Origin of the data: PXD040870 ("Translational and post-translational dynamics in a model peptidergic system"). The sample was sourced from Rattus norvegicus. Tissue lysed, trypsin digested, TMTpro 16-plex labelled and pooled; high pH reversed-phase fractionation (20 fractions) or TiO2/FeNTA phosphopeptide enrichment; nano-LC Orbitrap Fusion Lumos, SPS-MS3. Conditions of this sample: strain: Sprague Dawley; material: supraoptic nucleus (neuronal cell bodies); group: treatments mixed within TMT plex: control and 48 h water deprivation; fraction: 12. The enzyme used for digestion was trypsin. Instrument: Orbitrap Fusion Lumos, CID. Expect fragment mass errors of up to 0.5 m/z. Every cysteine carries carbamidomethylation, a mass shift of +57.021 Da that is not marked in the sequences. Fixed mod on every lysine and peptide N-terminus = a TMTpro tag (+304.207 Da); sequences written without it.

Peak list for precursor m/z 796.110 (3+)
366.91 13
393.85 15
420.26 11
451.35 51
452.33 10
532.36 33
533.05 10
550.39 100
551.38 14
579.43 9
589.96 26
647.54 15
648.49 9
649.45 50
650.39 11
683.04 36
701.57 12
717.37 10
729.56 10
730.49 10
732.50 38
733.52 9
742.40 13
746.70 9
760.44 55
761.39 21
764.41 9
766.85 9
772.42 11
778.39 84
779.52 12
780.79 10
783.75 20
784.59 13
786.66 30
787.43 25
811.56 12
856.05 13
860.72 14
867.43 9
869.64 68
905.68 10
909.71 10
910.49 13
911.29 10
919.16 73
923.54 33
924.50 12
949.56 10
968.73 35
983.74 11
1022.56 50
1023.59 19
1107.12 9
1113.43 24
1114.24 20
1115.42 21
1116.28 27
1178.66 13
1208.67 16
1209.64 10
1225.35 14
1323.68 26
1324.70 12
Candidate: DNLLYVWN[+0.9840]NYHVVK (prob. 85%); or DNLLYVWNN[+0.9840]YHVVK (prob. 10%)
The doubt is over which residue is modified.
Elemental formula: C100[13C]14H170N22[15N]4O29; Calculated mass: 2385.2978 Da; Share of listed intensity explained: 63%; Bonds covered: 11 of 13; Neutral mass: 2385.308 Da
Labelled peaks (best match): 393.85 (y4++ or y7+++), 420.26 (b1), 451.35 (y1), 452.33 (y1 isotope), 532.36 (y2-H2O or y6++), 550.39 (y2), 551.38 (y2 isotope), 589.96 (y7++), 649.45 (y3), 650.39 (y3 isotope), 683.04 (y8++), 732.50 (y9++), 742.40 (b4-H2O), 760.44 (b4), 761.39 (b4 isotope), 786.66 (y4), 869.64 (b11++), 919.16 (b12++), 923.54 (b5), 924.50 (b5 isotope), 949.56 (y5), 968.73 (b13++), 1022.56 (b6), 1023.59 (b6 isotope), 1178.66 (y7), 1208.67 (b7), 1209.64 (b7 isotope), 1323.68 (b8), 1324.70 (b8 isotope)